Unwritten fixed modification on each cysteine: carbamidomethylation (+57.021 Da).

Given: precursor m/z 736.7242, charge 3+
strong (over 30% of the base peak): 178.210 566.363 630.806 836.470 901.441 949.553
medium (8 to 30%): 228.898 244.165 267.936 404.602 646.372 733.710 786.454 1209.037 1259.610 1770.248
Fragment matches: 244.165 is y2+, 901.441 is y8+, 1259.610 is y12+, 836.470 is b9+, 949.553 is b10+
Possible sequences:
* VRNPLGAAGLPGGFPDLSNMPK - possible
Measured neutral mass: 2207.151 Da

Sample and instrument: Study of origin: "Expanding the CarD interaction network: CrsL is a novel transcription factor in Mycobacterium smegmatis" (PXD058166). The sample analysed here came from Mycolicibacterium smegmatis. Recorded for this sample: material: cells; genotype: CarD-FLAG; treatment: anhydrotetracycline induction; dose: 1 ng/mL anhydrotetracycline; time: exponential phase (6 h); medium: Middlebrook 7H9 with 0.2% glycerol and 0.05% Tween 80; extract: anti-FLAG immunoprecipitation eluate. Digested with trypsin. The instrument in this experiment was Orbitrap Fusion Lumos; ions were fragmented by HCD.